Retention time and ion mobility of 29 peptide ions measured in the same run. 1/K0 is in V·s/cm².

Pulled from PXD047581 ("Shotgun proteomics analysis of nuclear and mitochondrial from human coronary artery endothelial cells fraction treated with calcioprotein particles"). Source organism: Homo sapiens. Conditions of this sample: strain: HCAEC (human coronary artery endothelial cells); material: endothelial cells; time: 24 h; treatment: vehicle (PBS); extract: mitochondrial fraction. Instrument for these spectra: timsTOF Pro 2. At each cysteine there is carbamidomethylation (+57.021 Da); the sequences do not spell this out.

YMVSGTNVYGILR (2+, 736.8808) RT 36.0 min; 1/K0 = 1.010
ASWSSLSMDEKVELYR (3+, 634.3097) RT 33.5 min; 1/K0 = 0.897
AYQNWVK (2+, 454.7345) RT 13.8 min; 1/K0 = 0.799
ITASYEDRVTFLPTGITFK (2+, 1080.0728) RT 42.5 min; 1/K0 = 1.239
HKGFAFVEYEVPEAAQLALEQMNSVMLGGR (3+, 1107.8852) RT 52.2 min; 1/K0 = 1.144
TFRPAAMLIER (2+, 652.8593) RT 26.0 min; 1/K0 = 0.949
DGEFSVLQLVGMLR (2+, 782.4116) RT 53.5 min; 1/K0 = 1.015
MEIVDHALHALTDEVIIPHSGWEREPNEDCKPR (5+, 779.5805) RT 42.6 min; 1/K0 = 0.988
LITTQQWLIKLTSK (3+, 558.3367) RT 40.4 min; 1/K0 = 0.830
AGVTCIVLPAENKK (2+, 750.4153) RT 21.0 min; 1/K0 = 1.016
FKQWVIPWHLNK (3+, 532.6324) RT 34.2 min; 1/K0 = 0.810
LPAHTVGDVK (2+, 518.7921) RT 9.2 min; 1/K0 = 0.842
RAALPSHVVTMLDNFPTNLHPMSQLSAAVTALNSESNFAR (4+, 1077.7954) RT 50.4 min; 1/K0 = 1.080
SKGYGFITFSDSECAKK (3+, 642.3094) RT 20.9 min; 1/K0 = 0.891
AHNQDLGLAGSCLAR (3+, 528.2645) RT 17.7 min; 1/K0 = 0.847
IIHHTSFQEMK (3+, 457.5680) RT 9.2 min; 1/K0 = 0.757
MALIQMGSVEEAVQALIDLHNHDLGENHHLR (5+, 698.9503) RT 50.7 min; 1/K0 = 0.921
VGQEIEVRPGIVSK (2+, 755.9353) RT 19.3 min; 1/K0 = 1.037
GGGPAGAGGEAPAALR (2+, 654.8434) RT 14.2 min; 1/K0 = 0.941
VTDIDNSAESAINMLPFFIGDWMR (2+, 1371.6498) RT 54.5 min; 1/K0 = 1.366
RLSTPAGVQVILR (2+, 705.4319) RT 27.2 min; 1/K0 = 1.004
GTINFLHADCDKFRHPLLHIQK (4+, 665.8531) RT 27.7 min; 1/K0 = 0.921
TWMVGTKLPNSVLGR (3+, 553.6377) RT 34.8 min; 1/K0 = 0.793
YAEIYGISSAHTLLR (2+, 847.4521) RT 32.1 min; 1/K0 = 1.145
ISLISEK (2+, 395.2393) RT 16.7 min; 1/K0 = 0.739
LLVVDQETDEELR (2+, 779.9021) RT 29.2 min; 1/K0 = 1.036
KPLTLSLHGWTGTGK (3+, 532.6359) RT 23.8 min; 1/K0 = 0.834
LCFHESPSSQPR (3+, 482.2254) RT 11.2 min; 1/K0 = 0.773
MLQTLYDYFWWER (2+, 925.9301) RT 51.4 min; 1/K0 = 1.140